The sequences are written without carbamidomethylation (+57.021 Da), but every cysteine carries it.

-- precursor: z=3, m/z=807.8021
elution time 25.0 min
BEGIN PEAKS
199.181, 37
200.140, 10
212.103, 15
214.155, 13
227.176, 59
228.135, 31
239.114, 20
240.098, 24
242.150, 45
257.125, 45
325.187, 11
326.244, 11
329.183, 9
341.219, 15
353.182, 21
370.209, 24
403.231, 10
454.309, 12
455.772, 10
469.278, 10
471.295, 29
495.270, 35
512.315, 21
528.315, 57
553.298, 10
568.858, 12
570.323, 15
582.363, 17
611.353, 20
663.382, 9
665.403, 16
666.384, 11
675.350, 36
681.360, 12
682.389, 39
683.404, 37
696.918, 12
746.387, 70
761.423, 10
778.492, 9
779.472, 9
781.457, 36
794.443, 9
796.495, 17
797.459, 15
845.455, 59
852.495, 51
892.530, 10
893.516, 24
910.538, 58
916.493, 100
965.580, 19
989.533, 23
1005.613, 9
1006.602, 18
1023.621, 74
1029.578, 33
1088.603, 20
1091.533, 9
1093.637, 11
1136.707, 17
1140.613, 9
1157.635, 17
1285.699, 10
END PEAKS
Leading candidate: ILVQQTLNILQQLAVAM[+15.9949]GPNIK (prob. 0.99)
Theoretical neutral mass: 2420.3825 Da
Precursor error: +0.8 ppm
Matched intensity: 80%
Bond coverage: 16 of 21
Species: Homo sapiens
Measured neutral mass: 2420.384 Da
Order taken from the database: P19-K22
What each peak is: 199.181 is a2, 200.140 is VQ-CO internal, 212.103 is PN internal, 214.155 is LQ-CO internal, 227.176 is b2, 228.135 is VQ internal, 242.150 is LQ internal, 257.125 is QQ internal, 325.187 is PNI internal, 326.244 is b3, 329.183 is TLN internal, 341.219 is LVQ internal, 370.209 is LQQ internal, 469.278 is LVQQ internal, 471.295 is y4, 528.315 is y5, 582.363 is b5, 611.353 is y6-CH4SO, 665.403 is b6-H2O, 666.384 is b6-NH3, 675.350 is y6, 682.389 is y7-CH4SO, 683.404 is b6, 746.387 is y7, 779.472 is b7-NH3, 781.457 is y8-CH4SO, 796.495 is b7, 845.455 is y8, 852.495 is y9-CH4SO, 892.530 is b8-H2O, 893.516 is b8-NH3, 910.538 is b8, 916.493 is y9, 965.580 is y10-CH4SO, 1005.613 is b9-H2O, 1006.602 is b9-NH3, 1023.621 is b9, 1029.578 is y10, 1093.637 is y11-CH4SO, 1136.707 is b10, 1140.613 is y11-NH3, 1157.635 is y11, 1285.699 is y12

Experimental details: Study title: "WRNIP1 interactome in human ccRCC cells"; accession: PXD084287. Species sampled: Homo sapiens. Experimental condition: strain: 786-O; material: cell lysate immunoprecipitate; health: clear cell renal cell carcinoma; treatment: MG132; time: 6 h; extract: anti-WRNIP1 immunoprecipitation. Proteins were subjected to digestion with trypsin. Instrument used: Q Exactive HF. Fragmentation used: HCD.